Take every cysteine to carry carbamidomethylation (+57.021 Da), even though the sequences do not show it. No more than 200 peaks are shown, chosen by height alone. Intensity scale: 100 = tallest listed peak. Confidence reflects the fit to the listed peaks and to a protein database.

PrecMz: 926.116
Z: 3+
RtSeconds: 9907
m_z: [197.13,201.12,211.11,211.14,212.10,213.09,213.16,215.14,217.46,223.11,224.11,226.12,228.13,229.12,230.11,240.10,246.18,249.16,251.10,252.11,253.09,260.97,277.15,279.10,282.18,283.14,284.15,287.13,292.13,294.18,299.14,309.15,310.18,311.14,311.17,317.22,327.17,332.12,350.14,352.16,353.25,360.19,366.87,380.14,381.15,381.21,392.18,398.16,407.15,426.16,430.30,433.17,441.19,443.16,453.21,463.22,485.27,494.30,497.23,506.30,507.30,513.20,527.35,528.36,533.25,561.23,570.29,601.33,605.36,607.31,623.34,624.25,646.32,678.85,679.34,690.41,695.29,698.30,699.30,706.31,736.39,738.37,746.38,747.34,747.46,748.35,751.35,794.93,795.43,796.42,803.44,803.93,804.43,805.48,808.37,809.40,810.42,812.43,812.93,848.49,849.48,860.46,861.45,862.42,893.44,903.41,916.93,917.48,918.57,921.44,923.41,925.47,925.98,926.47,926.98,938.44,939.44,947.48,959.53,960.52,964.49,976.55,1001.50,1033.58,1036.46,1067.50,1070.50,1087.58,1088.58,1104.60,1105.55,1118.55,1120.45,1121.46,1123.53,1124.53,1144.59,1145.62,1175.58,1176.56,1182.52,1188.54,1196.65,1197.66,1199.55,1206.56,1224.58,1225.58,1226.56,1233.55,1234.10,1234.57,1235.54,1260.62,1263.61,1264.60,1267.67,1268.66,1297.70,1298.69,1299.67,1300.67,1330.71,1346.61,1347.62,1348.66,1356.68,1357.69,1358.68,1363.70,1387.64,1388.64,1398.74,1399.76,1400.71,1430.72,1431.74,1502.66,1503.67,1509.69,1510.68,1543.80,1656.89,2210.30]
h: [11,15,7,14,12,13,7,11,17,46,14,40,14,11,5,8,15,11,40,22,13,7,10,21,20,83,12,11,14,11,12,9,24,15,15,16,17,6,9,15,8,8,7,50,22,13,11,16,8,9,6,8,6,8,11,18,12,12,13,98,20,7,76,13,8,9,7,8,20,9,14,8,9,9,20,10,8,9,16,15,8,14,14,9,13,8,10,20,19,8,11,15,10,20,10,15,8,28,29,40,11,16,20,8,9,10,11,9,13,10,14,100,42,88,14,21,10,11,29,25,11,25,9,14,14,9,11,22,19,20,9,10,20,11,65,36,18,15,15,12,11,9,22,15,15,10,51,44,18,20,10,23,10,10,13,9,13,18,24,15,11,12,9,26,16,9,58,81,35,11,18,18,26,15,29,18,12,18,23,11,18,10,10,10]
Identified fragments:
y(2): 246.18
internal-PLA: 282.18
a(2): 283.14
a(2) 13C: 284.15
internal-QTG: 287.13
b(2): 311.14
y(3): 317.22
a(3): 398.16
b(3): 426.16
y(4): 430.30
y(5): 527.35
y(5) 13C: 528.36
y(6): 690.41
y(8): 848.49
y(9)-NH3: 959.53
y(9): 976.55
y(10)-NH3: 1087.58
y(10)-NH3 13C: 1088.58
y(10): 1104.60
b(11): 1120.45
b(11) 13C: 1121.46
y(11): 1267.67
y(11) 13C: 1268.66
b(13): 1346.61
b(13) 13C: 1347.62
y(12): 1430.72
b(14): 1509.69
b(14) 13C: 1510.68
y(13): 1543.80
y(14): 1656.89
Leading candidate: YFDGSGGNNHALLYYQQTGYPLAVK (highly likely, 90%)
Modified residues: none | Formula: C128H182N32O38 | Share of listed intensity explained: 19% | Protein: Ubiquitin carboxyl-terminal hydrolase (usp5, Q1MT86) | Organism: Danio rerio

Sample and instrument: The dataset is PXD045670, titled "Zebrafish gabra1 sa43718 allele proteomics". In terms of species, the sample is from Danio rerio. TCA precipitation, PreOmics iST tryptic digestion, C18 nanoLC (180 min gradient), Q Exactive Plus DDA top10 positive mode, label-free spectral counts. Conditions of this sample: material: whole brain homogenate. Digestion: trypsin.